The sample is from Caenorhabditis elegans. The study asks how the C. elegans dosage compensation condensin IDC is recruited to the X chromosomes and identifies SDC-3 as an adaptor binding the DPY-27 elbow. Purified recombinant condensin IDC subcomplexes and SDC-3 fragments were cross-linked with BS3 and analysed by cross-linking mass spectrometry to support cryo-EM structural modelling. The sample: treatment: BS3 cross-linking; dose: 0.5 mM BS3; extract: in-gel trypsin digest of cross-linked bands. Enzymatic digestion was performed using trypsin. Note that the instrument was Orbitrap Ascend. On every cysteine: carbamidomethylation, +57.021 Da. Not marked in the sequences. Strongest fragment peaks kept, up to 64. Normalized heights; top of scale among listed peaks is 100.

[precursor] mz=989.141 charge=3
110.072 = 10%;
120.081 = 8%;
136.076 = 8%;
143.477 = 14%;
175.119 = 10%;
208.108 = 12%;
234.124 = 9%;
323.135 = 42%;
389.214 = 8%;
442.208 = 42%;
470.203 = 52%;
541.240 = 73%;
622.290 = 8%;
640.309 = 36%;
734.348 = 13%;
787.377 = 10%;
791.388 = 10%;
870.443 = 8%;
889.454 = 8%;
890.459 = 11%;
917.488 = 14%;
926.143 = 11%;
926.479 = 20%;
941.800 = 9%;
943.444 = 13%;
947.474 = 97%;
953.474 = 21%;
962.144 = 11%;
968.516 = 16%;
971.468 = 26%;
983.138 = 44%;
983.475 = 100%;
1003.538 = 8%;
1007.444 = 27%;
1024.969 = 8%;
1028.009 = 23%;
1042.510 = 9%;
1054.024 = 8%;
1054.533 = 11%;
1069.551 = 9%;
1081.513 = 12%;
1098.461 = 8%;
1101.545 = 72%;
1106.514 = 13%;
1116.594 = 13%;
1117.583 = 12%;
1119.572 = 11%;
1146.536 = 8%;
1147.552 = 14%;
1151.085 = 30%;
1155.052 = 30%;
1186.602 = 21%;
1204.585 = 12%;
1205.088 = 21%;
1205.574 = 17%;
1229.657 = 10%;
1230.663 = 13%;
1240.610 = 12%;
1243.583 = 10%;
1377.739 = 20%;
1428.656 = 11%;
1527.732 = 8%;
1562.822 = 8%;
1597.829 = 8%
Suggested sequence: QPNFAVFLSDIVVNAHVSGECETM(diox)LR
Est. probability: 0.35
Observed mass: 2964.401 Da
Peak labels:
983.475: precursor-NH3(3+)
541.240: b5-NH3
1101.545: b10-H2O
470.203: b4-NH3
983.138: precursor-H2O(3+)
323.135: b3-NH3
640.309: b6-NH3
1155.052: y20(2+)
1205.088: y21(2+) isotope
917.488: b8
1081.513: y19(2+)
208.108: b2-H2O
1204.585: y21(2+)
1054.533: b20-NH3(2+)
175.119: y1
110.072: immonium H
787.377: b7-NH3
1146.536: y20-NH3(2+)
120.081: immonium F
1024.969: y18(2+)
1054.024: b20-H2O(2+)
1597.829: b15-H2O